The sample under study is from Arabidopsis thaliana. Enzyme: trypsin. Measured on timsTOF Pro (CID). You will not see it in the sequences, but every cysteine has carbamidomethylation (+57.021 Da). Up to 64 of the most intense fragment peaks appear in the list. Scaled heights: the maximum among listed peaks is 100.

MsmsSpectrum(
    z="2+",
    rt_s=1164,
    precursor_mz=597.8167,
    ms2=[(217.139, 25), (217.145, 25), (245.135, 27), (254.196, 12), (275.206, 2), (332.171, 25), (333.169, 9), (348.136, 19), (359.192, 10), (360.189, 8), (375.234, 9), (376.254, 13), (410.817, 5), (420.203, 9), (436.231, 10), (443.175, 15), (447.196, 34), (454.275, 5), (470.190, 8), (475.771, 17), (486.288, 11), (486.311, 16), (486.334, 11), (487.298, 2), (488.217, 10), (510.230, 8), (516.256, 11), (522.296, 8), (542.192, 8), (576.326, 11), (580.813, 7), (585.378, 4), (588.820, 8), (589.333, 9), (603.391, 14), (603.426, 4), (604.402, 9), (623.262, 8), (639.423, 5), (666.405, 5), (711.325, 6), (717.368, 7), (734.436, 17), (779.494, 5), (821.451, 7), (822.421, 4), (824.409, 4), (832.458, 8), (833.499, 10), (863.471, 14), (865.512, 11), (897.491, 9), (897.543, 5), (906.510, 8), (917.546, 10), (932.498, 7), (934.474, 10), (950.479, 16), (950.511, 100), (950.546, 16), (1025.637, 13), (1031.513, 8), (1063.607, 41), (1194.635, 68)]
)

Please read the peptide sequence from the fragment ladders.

Precursor (2+) at m/z 597.8167: neutral mass 1193.619 Da.

y series, C-terminal end first, starting from the mass of water plus a proton (19.018):
y2 275.206: +256.188 = perhaps K + K
y3 376.254: +101.048 = T
y5 603.391: +227.137 = a mass that would fit A + R, or L/I + N, or Q + V
y6 734.436: +131.045 = M
y7 863.471: +129.035 = E
y8 950.511: +87.040 = S
y9 1063.607: +113.096 = L/I
Final y -> MH+: 131.02 = M

b ions read from the N-terminal end; the starting point is a proton (1.007):
b2 245.135: +244.128 = a mass that would fit F + P, or L/I + M
b3 332.171: +87.036 = S

The steps fix MLSEM(227.137 Da)T(256.188 Da), where a mass stands for residues that they leave open. L = Leu or Ile.

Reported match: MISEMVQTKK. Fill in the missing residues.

227.137 = VQ (calculated 227.127)
256.188 = KK (calculated 256.190)
Peptide mass: 1193.615 Da (calculated).

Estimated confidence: 0.99
Peaks accounted for: 217.14 [a2+], 245.14 [b2+], 275.21 [y2+], 332.17 [b3+], 376.25 [y3+], 447.20 [int(SEMV)], 486.31 [y4-H2O+], 487.30 [y4-NH3+], 516.26 [b9-NH3++], 585.38 [y5-H2O+], 588.82 [p-H2O++], 603.39 [y5+], 734.44 [y6+], 863.47 [y7+], 932.50 [y8-H2O+], 950.51 [y8+], 1031.51 [b9-NH3+], 1063.61 [y9+], 1194.64 [p+]